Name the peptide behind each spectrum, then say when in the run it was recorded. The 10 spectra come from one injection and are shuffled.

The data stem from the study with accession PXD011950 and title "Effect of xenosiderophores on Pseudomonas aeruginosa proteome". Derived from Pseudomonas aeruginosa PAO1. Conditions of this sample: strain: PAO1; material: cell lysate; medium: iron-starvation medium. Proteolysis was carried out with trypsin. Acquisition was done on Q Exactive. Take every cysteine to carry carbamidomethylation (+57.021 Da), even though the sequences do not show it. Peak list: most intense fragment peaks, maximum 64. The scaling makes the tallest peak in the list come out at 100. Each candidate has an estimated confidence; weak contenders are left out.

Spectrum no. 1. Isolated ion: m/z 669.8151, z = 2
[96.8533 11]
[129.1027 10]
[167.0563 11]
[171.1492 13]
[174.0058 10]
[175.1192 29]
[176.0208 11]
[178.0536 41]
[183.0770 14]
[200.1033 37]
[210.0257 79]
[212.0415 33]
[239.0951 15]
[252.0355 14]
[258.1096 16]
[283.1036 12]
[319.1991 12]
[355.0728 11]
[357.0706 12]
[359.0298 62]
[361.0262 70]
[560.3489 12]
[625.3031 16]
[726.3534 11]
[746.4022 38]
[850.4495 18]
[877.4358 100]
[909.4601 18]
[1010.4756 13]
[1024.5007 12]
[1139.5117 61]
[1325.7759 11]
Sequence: AQDDYGEAGITAK
Assignment confidence: firm, 99%
Could also be: n/a
Explained peaks: 1139.5117 (y11), 746.4022 (y8), 200.1033 (b2), 909.4601 (y9), 258.1096 (int. GEA), 183.0770 (b2-NH3), 1024.5007 (y10), 560.3489 (y6), 319.1991 (y3), 129.1027 (y1-H2O)
tR = 55.7 min

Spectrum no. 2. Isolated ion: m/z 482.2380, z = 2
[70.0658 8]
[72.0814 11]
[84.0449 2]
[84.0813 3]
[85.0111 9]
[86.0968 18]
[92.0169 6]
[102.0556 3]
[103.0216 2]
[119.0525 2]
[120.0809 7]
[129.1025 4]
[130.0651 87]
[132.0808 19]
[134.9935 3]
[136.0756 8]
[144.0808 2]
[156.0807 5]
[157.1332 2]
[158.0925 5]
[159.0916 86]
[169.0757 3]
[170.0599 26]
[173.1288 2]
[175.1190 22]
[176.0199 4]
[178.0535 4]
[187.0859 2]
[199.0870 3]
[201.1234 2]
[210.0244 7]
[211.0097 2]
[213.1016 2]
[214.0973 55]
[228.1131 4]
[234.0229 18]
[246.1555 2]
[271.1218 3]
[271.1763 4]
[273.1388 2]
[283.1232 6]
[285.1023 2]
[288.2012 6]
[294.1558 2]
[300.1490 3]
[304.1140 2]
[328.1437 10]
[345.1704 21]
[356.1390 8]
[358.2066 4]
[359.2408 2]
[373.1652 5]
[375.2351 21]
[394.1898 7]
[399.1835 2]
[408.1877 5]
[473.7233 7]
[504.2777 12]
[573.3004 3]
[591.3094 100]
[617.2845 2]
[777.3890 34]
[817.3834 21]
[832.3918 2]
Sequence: WWSESLR
Assignment confidence: firm, 99%
Could also be: n/a
Explained peaks: 591.3094 (y5), 159.0916 (W immonium), 777.3890 (y6), 175.1190 (y1), 345.1704 (a2), 375.2351 (y3), 86.0968 (L/I immonium), 504.2777 (y4), 473.7233 (precursor-NH3^2+), 288.2012 (y2), 373.1652 (b2), 158.0925 (y1-NH3), 271.1763 (y2-NH3), 358.2066 (y3-NH3), 102.0556 (E immonium), 573.3004 (y5-H2O), 304.1140 (int. SES), 201.1234 (int. SL), 173.1288 (int. SL-CO), 84.0449 (E-H2O immonium)
tR = 90.7 min

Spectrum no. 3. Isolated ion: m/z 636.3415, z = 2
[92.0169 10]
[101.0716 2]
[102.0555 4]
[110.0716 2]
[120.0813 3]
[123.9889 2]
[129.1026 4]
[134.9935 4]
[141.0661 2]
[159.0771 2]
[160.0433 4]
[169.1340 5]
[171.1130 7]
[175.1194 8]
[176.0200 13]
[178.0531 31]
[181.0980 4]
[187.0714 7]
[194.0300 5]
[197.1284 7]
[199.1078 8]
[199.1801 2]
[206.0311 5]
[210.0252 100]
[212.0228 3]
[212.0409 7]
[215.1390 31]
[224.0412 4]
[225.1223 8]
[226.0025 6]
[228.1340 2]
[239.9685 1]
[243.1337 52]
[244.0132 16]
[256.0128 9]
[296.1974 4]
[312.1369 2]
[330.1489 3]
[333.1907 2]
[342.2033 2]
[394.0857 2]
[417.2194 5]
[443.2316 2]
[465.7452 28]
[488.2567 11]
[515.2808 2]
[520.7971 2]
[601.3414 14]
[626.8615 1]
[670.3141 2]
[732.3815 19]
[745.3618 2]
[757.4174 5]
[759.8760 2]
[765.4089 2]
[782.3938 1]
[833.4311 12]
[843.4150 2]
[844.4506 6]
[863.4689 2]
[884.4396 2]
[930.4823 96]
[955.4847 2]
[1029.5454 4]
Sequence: ELVPTMLANQR
Assignment confidence: firm, 99%
Could also be: n/a
Explained peaks: 930.4823 (y8), 243.1337 (b2), 215.1390 (a2), 465.7452 (y8^2+), 732.3815 (y6), 601.3414 (y5), 833.4311 (y7), 488.2567 (y4), 225.1223 (b2-H2O), 175.1194 (y1), 199.1078 (int. PT), 197.1284 (int. VP), 171.1130 (int. PT-CO), 417.2194 (y3), 169.1340 (int. VP-CO), 181.0980 (int. PT-H2O), 1029.5454 (y9), 102.0555 (a1), 330.1489 (int. PTM), 443.2316 (int. PTML), 342.2033 (b3), 515.2808 (y9^2+), 101.0716 (Q immonium), 312.1369 (int. PTM-H2O)
tR = 87.8 min

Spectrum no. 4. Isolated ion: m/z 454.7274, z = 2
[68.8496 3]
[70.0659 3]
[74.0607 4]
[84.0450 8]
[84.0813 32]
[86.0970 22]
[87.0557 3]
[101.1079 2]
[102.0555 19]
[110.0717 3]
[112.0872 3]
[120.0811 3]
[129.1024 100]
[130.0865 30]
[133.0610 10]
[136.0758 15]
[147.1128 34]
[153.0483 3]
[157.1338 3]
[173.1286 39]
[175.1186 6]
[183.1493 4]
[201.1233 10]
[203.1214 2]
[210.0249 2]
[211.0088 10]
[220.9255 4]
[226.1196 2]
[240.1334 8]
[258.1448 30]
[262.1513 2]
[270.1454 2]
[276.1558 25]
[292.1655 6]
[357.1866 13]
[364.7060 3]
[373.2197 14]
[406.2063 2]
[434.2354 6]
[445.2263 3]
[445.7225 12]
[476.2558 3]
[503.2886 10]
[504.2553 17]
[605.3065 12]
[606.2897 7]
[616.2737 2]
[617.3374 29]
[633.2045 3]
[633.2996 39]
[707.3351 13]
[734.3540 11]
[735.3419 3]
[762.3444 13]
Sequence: RAEFEEK
Assignment confidence: good, 90%
Could also be: n/a
Explained peaks: 129.1024 (y1-H2O), 633.2996 (b5), 147.1128 (y1), 84.0813 (K-NH3 immonium), 258.1448 (y2-H2O), 130.0865 (y1-NH3), 276.1558 (y2), 102.0555 (E immonium), 504.2553 (b4), 762.3444 (b6), 357.1866 (b3), 605.3065 (a5), 445.7225 (precursor-H2O^2+), 84.0450 (E-H2O immonium), 112.0872 (R-NH3 immonium), 120.0811 (F immonium), 101.1079 (K immonium), 616.2737 (b5-NH3)
tR = 26.9 min

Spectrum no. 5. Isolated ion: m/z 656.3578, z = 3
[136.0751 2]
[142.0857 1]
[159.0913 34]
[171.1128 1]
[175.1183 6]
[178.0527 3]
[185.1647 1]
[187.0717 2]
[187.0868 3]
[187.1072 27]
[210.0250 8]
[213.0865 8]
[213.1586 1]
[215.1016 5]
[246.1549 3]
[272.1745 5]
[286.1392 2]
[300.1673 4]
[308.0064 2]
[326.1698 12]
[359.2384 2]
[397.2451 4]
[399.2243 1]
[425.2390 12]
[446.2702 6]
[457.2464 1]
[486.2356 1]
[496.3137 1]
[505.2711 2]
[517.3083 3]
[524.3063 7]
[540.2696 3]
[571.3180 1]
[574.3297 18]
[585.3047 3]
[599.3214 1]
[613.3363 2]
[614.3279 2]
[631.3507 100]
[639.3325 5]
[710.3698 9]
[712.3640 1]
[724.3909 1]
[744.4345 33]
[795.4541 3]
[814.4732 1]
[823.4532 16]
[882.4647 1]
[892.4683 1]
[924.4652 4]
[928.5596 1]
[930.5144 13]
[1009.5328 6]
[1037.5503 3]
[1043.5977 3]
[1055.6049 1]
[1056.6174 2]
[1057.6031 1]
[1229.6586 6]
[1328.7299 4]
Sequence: DVPDLVVGELWIGGASLAR
Assignment confidence: firm, 99%
Could also be: n/a
Explained peaks: 631.3507 (y7), 159.0913 (W immonium), 744.4345 (y8), 187.1072 (a2), 574.3297 (y6), 930.5144 (y9), 326.1698 (int. PDL), 425.2390 (int. VPDL), 213.0865 (int. PD), 524.3063 (int. PDLVV), 446.2702 (y4), 175.1183 (y1), 1229.6586 (y12), 272.1745 (int. LW-CO), 639.3325 (b6), 215.1016 (b2), 1328.7299 (y13), 924.4652 (b9), 300.1673 (int. LW), 540.2696 (b5), 246.1549 (y2), 1043.5977 (y10), 517.3083 (y5), 1037.5503 (b10), 359.2384 (y3), 286.1392 (int. VGE), 187.0717 (int. GE), 613.3363 (y7-H2O), 614.3279 (y7-NH3), 486.2356 (int. GELW), 457.2464 (y9-NH3^2+), 185.1647 (int. LV-CO), 399.2243 (int. VGEL), 171.1128 (int. IG), 213.1586 (int. LV)
tR = 129.8 min

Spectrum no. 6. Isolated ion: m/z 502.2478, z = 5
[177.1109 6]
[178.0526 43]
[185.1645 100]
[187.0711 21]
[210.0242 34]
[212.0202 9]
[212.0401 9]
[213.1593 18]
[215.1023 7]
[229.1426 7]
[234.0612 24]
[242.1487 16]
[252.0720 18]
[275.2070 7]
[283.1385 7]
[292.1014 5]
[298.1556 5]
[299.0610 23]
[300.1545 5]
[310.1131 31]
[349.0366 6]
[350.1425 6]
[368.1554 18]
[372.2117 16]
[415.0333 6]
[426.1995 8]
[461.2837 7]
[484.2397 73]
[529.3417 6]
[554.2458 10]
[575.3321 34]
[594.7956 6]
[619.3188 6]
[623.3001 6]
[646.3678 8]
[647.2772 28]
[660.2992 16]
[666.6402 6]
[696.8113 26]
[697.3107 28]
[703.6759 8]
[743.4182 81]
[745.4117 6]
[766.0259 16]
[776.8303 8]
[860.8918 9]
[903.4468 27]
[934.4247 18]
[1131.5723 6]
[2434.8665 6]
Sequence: LVDALQFHEEHGEVCPANWKK
Assignment confidence: firm, 99%
Could also be: n/a
Explained peaks: 185.1645 (a2), 743.4182 (y6), 575.3321 (y4), 903.4468 (y7), 934.4247 (y15^2+), 213.1593 (b2), 372.2117 (y6^2+), 860.8918 (y14^2+), 646.3678 (y5), 703.6759 (y17^3+), 275.2070 (y2), 461.2837 (y3), 283.1385 (int. PAN), 623.3001 (y15^3+), 594.7956 (y10^2+), 1131.5723 (y9), 300.1545 (int. DAL)
tR = 121.2 min

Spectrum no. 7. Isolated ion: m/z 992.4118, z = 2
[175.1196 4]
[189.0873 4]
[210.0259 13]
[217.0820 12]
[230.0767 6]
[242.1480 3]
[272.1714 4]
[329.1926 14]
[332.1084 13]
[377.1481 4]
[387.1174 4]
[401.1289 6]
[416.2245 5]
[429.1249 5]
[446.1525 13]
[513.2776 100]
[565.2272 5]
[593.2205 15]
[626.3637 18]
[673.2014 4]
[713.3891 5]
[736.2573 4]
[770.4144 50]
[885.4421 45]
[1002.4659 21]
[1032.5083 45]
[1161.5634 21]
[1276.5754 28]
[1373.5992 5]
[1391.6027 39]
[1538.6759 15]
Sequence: SEDNFDDEFDGSLPSGPR
Assignment confidence: firm, 99%
Could also be: n/a
Explained peaks: 513.2776 (y5), 770.4144 (y8), 885.4421 (y9), 1032.5083 (y10), 1391.6027 (y13), 1276.5754 (y12), 1161.5634 (y11), 626.3637 (y6), 1538.6759 (y14), 593.2205 (b5), 329.1926 (y3), 446.1525 (b4), 332.1084 (b3), 217.0820 (b2), 230.0767 (int. DN), 416.2245 (y4), 713.3891 (y7), 429.1249 (b4-NH3), 565.2272 (a5), 1373.5992 (y13-H2O), 377.1481 (int. DNF), 189.0873 (a2), 175.1196 (y1), 272.1714 (y2)
tR = 101.6 min

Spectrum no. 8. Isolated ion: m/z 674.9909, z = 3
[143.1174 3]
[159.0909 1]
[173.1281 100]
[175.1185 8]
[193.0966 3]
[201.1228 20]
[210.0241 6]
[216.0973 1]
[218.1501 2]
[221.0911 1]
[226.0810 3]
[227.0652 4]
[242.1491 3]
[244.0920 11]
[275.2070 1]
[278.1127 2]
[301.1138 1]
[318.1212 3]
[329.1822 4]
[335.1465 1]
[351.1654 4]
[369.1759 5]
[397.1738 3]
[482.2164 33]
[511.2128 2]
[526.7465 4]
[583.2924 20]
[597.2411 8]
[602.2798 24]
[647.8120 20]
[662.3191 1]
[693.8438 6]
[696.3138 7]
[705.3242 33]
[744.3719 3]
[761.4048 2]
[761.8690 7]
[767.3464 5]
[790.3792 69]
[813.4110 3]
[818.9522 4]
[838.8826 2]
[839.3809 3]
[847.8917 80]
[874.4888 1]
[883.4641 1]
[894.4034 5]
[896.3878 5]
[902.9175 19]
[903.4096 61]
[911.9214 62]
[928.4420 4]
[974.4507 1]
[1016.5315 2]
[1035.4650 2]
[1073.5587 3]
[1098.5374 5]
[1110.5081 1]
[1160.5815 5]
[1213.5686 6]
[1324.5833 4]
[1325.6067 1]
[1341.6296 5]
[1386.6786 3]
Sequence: SLQDGIDEIREAVDFCR
Assignment confidence: firm, 99%
Could also be: n/a
Explained peaks: 173.1281 (a2), 847.8917 (y14^2+), 790.3792 (y13^2+), 911.9214 (y15^2+), 903.4096 (y15-NH3^2+), 705.3242 (y11^2+), 482.2164 (y3), 583.2924 (y9^2+), 201.1228 (b2), 647.8120 (y10^2+), 902.9175 (y15-H2O^2+), 244.0920 (int. QD), 175.1185 (y1), 597.2411 (y4), 696.3138 (y5), 761.8690 (y12^2+), 767.3464 (y6), 896.3878 (y7), 526.7465 (y8^2+), 329.1822 (b3), 839.3809 (y14-NH3^2+), 318.1212 (y2-NH3), 242.1491 (int. LQ), 838.8826 (y14-H2O^2+), 1035.4650 (y8-NH3), 216.0973 (int. QD-CO), 335.1465 (y2), 301.1138 (int. QDG)
tR = 126.0 min

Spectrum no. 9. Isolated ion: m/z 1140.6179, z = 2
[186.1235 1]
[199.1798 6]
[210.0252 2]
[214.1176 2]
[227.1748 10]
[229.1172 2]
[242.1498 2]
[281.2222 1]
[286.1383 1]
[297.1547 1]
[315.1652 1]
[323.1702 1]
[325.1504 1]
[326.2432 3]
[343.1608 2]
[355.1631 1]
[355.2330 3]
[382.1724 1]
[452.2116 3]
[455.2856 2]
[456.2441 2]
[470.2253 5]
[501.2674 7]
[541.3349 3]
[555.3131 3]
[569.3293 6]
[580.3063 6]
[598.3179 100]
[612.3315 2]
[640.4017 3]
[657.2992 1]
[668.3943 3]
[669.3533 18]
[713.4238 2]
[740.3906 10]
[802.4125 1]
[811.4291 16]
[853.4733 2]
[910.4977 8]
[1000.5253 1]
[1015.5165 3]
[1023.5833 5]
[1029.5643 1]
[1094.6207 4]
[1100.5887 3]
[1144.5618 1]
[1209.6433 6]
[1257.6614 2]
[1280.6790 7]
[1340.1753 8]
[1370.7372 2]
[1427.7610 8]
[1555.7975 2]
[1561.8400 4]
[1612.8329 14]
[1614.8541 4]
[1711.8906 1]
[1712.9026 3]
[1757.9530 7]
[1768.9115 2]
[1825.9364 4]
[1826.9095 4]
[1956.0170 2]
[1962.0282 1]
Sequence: LLVEGGVGQFADALVAAAPPGAEK
Assignment confidence: firm, 99%
Could also be: n/a
Explained peaks: 598.3179 (y6), 669.3533 (y7), 811.4291 (y9), 1612.8329 (y17), 740.3906 (y8), 227.1748 (b2), 1427.7610 (y15), 910.4977 (y10), 1280.6790 (y14), 501.2674 (y5), 1209.6433 (y13), 580.3063 (y6-H2O), 569.3293 (b6), 199.1798 (a2), 1023.5833 (y11), 1825.9364 (y20), 1094.6207 (y12), 668.3943 (b7), 326.2432 (b3), 452.2116 (int. PPGAE), 640.4017 (a7), 541.3349 (a6), 1257.6614 (b13), 455.2856 (b4), 1555.7975 (y16), 1370.7372 (b14), 343.1608 (int. VEGG), 1768.9115 (y19), 229.1172 (int. VE), 853.4733 (b9), 214.1176 (int. GGV), 242.1498 (int. VAA), 323.1702 (int. APPG), 355.1631 (int. PGAE), 1711.8906 (y18), 286.1383 (int. VEG)
Probable second peptide in the scan: LLQMSGIPEAEGYAGFPVGGSFLATTNPDVVKR (3+), giving 355.2330 (b3), 713.4238 (y6), 1029.5643 (y9), 1757.9530 (y17), 1962.0282 (y19)
tR = 121.9 min

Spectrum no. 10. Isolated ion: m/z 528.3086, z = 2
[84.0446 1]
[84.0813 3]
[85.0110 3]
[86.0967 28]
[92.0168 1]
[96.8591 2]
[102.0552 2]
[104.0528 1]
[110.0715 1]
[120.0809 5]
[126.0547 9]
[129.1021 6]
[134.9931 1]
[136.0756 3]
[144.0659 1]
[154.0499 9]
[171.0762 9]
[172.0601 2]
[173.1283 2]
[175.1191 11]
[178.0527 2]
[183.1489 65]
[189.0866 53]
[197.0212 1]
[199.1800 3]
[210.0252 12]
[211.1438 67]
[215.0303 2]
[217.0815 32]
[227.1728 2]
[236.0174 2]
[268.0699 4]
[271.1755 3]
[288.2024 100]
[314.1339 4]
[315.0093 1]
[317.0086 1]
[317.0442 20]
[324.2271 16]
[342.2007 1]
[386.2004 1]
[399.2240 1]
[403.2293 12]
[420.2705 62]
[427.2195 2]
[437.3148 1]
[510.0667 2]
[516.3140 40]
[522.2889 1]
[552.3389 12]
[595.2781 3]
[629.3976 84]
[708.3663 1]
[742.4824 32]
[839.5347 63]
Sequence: SEPLILDLR
Assignment confidence: firm, 99%
Could also be: n/a
Explained peaks: 288.2024 (y2), 629.3976 (y5), 211.1438 (int. PL), 183.1489 (int. PL-CO), 839.5347 (y7), 420.2705 (y7^2+), 189.0866 (a2), 516.3140 (y4), 217.0815 (b2), 742.4824 (y6), 86.0967 (L/I immonium), 324.2271 (int. PLI), 403.2293 (y3), 552.3389 (int. PLILD), 175.1191 (y1), 314.1339 (b3), 271.1755 (y2-NH3), 102.0552 (E immonium), 427.2195 (b4), 437.3148 (int. PLIL), 399.2240 (a4), 84.0446 (E-H2O immonium), 386.2004 (y3-NH3), 522.2889 (b5-H2O), 342.2007 (int. ILD)
tR = 103.4 min